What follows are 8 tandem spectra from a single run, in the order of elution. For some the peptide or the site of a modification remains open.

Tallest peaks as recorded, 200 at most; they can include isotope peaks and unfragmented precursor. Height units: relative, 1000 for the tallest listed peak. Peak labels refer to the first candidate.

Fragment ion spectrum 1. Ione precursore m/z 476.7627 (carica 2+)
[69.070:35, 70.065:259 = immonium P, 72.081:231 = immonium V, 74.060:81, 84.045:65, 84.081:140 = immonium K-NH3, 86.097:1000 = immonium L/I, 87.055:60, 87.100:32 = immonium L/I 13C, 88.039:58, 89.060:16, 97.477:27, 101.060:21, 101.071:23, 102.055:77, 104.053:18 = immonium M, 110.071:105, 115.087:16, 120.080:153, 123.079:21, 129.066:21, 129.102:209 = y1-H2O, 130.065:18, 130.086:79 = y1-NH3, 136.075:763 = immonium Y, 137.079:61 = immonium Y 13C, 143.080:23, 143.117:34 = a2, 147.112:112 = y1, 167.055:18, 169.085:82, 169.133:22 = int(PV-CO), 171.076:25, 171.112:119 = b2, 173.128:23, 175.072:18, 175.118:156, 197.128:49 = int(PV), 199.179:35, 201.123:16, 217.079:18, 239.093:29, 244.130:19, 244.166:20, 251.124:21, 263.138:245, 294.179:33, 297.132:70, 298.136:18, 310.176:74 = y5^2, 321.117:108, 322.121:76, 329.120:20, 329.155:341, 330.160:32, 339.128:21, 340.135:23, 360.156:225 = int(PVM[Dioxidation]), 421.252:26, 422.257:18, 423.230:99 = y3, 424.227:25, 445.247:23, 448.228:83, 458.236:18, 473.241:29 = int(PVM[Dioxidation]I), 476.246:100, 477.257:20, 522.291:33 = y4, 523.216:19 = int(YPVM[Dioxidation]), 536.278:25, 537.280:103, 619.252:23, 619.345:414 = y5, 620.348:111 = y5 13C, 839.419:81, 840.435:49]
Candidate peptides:
  IGYPVM[Dioxidation]IK (0.90)
Mass error: +1.0 ppm
Residues whose order the peaks leave open: I1-G2, M6-I7

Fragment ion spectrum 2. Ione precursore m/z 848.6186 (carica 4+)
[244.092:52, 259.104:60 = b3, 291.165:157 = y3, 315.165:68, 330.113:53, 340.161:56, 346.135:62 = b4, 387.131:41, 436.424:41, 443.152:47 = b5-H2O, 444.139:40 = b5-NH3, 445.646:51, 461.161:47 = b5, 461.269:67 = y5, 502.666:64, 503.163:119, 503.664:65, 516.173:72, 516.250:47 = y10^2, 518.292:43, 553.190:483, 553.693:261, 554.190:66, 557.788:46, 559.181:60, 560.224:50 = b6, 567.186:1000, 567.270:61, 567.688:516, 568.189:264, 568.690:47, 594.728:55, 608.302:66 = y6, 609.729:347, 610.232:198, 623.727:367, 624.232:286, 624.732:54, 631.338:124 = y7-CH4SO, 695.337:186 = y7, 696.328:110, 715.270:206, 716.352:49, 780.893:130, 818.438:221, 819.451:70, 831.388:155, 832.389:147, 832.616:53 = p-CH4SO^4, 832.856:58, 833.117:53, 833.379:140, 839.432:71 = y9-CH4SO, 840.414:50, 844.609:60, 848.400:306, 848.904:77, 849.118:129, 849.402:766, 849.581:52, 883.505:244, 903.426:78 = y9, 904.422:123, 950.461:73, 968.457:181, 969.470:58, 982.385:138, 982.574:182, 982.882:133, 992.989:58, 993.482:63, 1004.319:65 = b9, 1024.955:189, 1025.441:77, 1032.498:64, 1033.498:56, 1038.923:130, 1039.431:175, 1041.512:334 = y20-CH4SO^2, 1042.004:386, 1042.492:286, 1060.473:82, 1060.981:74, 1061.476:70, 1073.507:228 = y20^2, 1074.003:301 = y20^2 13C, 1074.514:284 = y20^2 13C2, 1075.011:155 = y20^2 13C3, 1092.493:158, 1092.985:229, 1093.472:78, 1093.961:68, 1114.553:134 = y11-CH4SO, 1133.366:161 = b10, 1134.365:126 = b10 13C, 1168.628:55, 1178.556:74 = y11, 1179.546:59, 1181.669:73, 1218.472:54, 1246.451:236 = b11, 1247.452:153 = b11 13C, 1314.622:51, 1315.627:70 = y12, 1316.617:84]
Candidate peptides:
  SGNSDVYENEIPGGQYTNLHFQAHSM[Oxidation]GLGSK and a calcium ion in place of two protons (+37.947 Da), position not fixed by the fragments (0.90)

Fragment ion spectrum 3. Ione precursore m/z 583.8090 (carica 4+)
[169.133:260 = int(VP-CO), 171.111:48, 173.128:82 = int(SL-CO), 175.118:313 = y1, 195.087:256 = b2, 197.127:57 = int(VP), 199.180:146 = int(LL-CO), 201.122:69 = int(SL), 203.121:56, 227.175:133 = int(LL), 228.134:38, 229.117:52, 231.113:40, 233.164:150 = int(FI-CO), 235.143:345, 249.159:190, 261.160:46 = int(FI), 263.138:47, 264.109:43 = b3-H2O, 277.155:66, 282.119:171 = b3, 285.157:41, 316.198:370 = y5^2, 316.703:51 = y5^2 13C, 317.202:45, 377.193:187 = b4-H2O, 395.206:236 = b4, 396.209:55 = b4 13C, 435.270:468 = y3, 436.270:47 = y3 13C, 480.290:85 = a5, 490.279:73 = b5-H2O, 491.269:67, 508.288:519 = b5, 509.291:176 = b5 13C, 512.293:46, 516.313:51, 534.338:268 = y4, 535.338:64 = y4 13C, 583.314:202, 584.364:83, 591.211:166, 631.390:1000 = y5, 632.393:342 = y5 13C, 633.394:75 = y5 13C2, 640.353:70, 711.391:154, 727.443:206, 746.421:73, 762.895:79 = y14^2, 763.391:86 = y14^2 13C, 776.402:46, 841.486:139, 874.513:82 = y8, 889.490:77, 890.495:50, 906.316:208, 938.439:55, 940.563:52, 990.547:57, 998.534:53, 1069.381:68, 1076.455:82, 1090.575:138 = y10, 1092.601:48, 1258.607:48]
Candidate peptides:
  GHSLLPTTPEAHTDGSVPVFIR via the M+1 peak (0.99)
Residues whose order the peaks leave open: G1-H2, P6-T8, P9-H12, T13-D14, G15-V17, F20-I21

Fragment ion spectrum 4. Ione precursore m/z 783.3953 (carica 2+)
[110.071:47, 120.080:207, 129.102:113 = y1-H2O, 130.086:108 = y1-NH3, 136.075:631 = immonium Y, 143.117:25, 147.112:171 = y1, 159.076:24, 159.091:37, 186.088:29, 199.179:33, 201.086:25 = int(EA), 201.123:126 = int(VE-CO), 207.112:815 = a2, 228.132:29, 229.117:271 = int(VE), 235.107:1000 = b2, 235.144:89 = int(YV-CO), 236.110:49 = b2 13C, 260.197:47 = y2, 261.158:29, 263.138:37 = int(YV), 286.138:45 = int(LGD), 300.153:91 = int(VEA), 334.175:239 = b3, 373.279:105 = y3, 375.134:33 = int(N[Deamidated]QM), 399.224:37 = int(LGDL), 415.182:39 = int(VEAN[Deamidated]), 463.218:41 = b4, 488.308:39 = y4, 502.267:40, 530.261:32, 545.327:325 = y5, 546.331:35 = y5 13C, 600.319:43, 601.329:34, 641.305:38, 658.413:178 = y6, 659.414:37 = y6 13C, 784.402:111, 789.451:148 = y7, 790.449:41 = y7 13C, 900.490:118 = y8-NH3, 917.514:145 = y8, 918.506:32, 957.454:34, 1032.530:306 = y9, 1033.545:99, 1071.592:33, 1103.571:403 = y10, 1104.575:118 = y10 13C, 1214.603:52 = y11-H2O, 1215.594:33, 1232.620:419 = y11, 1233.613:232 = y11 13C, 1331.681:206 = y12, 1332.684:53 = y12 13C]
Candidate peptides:
  AYVEAN[Deamidated]QMLGDLIK (0.95)
Mass error: -3.0 ppm
Residues whose order the peaks leave open: A1-Y2

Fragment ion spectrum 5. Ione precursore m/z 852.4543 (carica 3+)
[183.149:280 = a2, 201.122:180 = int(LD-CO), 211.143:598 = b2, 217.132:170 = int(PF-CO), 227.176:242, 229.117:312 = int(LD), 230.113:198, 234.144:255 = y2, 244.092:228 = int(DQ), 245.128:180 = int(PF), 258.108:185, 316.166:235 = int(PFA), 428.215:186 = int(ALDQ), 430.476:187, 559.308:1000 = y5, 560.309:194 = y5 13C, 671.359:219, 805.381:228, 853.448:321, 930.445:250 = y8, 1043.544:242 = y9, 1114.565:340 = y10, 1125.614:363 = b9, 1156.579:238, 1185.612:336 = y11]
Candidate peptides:
  LPIQRPLFC[Carbamidomethyl]PFAALDQQPEVSK via the M+1 peak (0.90)
Residues whose order the peaks leave open: L1-P2, I3-C9, P10-F11, D15-Q17, P18-V20, S21-K22

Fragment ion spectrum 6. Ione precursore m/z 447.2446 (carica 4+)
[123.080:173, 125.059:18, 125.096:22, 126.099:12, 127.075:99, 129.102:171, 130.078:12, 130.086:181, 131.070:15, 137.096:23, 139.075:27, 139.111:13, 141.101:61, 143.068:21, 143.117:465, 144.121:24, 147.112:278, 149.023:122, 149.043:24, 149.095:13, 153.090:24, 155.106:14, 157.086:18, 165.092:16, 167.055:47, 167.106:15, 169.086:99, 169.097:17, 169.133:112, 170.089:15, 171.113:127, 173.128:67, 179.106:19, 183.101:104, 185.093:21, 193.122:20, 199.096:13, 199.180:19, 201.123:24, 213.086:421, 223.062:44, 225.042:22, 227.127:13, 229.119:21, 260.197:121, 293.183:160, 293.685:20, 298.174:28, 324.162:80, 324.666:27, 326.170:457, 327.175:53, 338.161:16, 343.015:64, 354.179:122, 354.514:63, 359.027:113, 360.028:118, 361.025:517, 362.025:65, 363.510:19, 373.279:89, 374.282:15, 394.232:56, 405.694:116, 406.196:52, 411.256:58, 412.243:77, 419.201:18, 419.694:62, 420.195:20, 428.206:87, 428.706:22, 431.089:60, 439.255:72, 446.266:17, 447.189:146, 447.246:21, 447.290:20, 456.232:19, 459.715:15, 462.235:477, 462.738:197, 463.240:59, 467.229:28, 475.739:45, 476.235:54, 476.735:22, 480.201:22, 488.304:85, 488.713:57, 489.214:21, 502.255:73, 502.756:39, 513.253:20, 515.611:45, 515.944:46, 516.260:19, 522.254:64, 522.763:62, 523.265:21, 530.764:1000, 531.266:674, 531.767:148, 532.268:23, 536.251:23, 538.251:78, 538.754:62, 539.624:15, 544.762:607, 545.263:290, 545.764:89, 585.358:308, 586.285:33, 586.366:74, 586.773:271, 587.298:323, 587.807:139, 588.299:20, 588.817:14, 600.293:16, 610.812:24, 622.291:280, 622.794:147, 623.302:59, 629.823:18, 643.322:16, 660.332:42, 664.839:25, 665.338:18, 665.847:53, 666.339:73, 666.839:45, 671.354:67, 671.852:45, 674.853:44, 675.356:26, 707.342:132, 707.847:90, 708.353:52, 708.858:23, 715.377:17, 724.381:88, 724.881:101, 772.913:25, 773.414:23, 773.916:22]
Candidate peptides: not identified

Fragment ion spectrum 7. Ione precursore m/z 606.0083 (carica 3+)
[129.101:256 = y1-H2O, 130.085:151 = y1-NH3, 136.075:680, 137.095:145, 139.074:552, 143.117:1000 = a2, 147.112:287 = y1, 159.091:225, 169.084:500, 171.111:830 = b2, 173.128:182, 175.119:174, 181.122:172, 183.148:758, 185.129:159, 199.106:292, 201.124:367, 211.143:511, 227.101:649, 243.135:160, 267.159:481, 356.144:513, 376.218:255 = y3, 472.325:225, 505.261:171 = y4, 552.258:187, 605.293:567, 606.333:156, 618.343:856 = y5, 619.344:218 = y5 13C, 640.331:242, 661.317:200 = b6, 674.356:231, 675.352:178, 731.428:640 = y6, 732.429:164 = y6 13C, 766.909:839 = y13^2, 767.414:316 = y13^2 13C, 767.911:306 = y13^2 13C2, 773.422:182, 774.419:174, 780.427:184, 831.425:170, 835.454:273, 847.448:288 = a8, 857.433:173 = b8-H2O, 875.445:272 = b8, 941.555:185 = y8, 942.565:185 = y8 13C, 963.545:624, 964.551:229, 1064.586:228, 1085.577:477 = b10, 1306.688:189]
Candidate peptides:
  GLLPEELTPLILETQK + a sodium ion in place of a proton (+21.982 Da) (site open) (0.90)

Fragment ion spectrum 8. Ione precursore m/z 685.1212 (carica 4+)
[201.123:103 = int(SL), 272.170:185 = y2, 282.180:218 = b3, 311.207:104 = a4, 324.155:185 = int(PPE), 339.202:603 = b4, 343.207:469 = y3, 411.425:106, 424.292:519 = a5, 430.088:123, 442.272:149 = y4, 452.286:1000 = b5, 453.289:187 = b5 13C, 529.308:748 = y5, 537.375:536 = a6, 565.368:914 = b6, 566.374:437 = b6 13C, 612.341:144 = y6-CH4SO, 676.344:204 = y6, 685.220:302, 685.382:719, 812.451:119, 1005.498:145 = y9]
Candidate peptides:
  PALGILPPENFVDKLQESLM[Oxidation]SVAPR (0.90)
Mass error: +1.3 ppm
Residues whose order the peaks leave open: P1-L3, P7-Q16, E17-L19, P24-R25

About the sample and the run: The sample derives from Mus musculus. The protease used was trypsin. Fragmentation was carried out by HCD, with Q Exactive as the instrument.